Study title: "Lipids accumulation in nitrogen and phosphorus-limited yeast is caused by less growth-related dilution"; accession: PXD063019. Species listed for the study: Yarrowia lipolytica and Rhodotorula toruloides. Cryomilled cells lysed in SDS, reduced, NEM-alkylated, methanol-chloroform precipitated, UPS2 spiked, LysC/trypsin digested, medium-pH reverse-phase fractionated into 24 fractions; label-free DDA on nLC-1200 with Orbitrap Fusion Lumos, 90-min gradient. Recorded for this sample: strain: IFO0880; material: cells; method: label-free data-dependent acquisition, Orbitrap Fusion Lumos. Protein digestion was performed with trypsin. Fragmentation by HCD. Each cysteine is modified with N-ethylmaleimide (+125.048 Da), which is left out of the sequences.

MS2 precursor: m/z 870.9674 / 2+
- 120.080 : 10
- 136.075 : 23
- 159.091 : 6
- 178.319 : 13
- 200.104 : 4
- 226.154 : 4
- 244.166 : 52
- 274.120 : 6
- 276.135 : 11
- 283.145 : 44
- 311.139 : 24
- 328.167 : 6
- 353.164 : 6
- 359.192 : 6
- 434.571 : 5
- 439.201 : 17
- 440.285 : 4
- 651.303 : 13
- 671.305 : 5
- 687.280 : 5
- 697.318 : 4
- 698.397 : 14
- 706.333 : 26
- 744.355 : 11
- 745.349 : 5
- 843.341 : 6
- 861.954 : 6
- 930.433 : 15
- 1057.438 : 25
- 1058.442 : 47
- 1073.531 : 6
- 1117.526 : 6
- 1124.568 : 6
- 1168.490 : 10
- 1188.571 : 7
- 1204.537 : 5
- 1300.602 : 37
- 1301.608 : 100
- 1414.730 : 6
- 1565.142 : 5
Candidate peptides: {"QVVIIDM(+15.99)LDPNNVVR": 0.90}
Precursor error: -2.2 ppm | Backbone bonds with an ion: 5 of 14 | Measured neutral mass: 1739.920 Da | Order not shown by the fragments: Q1-V3, M7-D9, P10-R15
Annotated peaks:
- 120.080 : 10 [unknown]
- 136.075 : 23 [unknown]
- 159.091 : 6 [unknown]
- 178.319 : 13 [unknown]
- 200.104 : 4 [unknown]
- 226.154 : 4 [unknown]
- 244.166 : 52 [unknown]
- 274.120 : 6 [unknown]
- 276.135 : 11 [unknown]
- 283.145 : 44 [unknown]
- 311.139 : 24 [unknown]
- 328.167 : 6 [unknown]
- 353.164 : 6 [unknown]
- 359.192 : 6 [unknown]
- 434.571 : 5 [unknown]
- 439.201 : 17 [unknown]
- 440.285 : 4 [b4]
- 651.303 : 13 [unknown]
- 671.305 : 5 [unknown]
- 687.280 : 5 [unknown]
- 697.318 : 4 [unknown]
- 698.397 : 14 [y6]
- 706.333 : 26 [unknown]
- 744.355 : 11 [unknown]
- 745.349 : 5 [unknown]
- 843.341 : 6 [unknown]
- 861.954 : 6 [precursor-H2O²⁺]
- 930.433 : 15 [unknown]
- 1057.438 : 25 [unknown]
- 1058.442 : 47 [unknown]
- 1073.531 : 6 [y9]
- 1117.526 : 6 [unknown]
- 1124.568 : 6 [y10-CH4SO]
- 1168.490 : 10 [unknown]
- 1188.571 : 7 [y10]
- 1204.537 : 5 [unknown]
- 1300.602 : 37 [unknown]
- 1301.608 : 100 [unknown]
- 1414.730 : 6 [y12]
- 1565.142 : 5 [unknown]